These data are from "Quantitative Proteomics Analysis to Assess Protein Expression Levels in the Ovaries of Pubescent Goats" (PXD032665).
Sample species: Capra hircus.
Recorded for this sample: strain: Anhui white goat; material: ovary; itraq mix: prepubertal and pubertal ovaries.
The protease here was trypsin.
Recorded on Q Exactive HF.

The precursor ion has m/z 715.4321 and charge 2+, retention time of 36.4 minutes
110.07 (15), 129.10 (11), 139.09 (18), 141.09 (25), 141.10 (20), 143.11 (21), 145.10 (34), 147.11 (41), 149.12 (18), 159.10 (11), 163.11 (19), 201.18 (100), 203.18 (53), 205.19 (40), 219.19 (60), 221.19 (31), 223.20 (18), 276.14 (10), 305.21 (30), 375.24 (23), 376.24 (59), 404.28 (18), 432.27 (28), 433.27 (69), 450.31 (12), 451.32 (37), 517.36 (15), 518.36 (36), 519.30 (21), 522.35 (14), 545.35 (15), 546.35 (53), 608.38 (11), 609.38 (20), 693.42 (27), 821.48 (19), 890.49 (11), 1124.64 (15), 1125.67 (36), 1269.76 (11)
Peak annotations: {"y1": 451.32, "y2": 522.35, "y3": 609.38, "b1": 376.24, "b2": 433.27, "b3": 546.35, "b4": 693.42, "b5": 821.48, "y7-NH3^2+": 519.30, "a3": 518.36, "tag ion": 305.21}
Proposed peptides:
1) (itraq8)-AGIFQSAK(itraq8) 0.99
Molecular formula: C51[13C]14H108N16[15N]2O17
Calculated mass: 1428.8550 Da
Precursor mass error: -3.8 ppm
Explained intensity: 34%
Bond coverage: 7 of 7
Neutral mass: 1428.850 Da
Order not shown by the fragments: none